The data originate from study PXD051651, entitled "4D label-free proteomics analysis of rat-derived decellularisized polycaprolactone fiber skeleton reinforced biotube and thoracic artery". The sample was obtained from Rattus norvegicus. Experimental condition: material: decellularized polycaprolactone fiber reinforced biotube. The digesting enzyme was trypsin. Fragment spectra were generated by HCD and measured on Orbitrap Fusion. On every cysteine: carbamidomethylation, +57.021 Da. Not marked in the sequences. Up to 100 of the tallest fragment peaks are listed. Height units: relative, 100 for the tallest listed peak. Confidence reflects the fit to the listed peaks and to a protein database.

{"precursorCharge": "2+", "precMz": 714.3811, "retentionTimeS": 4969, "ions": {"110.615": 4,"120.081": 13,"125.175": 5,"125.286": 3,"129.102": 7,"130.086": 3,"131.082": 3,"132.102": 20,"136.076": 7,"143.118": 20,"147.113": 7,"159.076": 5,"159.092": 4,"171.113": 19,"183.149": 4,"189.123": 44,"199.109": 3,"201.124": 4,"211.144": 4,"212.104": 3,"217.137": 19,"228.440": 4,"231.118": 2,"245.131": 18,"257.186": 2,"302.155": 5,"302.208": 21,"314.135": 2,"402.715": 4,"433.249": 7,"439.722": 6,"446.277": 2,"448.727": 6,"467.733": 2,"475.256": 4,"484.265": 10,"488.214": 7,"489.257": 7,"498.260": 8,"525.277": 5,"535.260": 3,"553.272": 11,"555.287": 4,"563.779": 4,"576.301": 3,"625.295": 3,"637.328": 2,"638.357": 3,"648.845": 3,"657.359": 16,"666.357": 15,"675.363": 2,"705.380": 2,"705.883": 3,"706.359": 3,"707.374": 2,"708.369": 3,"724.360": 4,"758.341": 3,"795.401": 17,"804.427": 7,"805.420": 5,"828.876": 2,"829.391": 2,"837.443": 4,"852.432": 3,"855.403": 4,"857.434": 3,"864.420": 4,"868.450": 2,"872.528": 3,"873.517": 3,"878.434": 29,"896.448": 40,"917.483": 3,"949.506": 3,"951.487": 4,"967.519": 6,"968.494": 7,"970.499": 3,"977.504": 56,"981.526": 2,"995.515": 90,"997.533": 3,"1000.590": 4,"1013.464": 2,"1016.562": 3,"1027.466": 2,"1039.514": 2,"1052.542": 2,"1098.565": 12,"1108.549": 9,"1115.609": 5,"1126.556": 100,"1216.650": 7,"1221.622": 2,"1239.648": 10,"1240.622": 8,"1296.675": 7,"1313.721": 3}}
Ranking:
- SALSGHLETVMLGL 99%
Intensity explained: 68%
Bond coverage: 9 of 13
Source protein: Annexin A2 (Anxa2, Q07936)
Protein's organism: Rattus norvegicus
Observed mass: 1426.748 Da
Termini: one end was not made by the enzyme
Peak identities: 1126.56: b11, 995.52: b10, 977.50: b10-18, 189.12: y2, 896.45: b9, 878.43: b9-18, 302.21: y3, 132.10: y1, 217.14: internal ML-28, 171.11: y2-18, 245.13: internal ML, 795.40: b8, 666.36: b7, 1098.57: a11, 553.27: b6, 1239.65: b12, 1108.55: b11-18, 498.26: b10^2+, 489.26: b10-18^2+, 433.25: y4, 448.73: b9^2+, 439.72: b9-18^2+, 967.52: a10, 159.08: b2, 525.28: a6, 302.16: internal MLG, 201.12: internal LS, 563.78: b11^2+, 705.88: prec-18^2+ iso1, 131.08: a2, 535.26: b6-18, 231.12: internal VM, 1221.62: b12-18, 868.45: a9, 705.38: prec-18^2+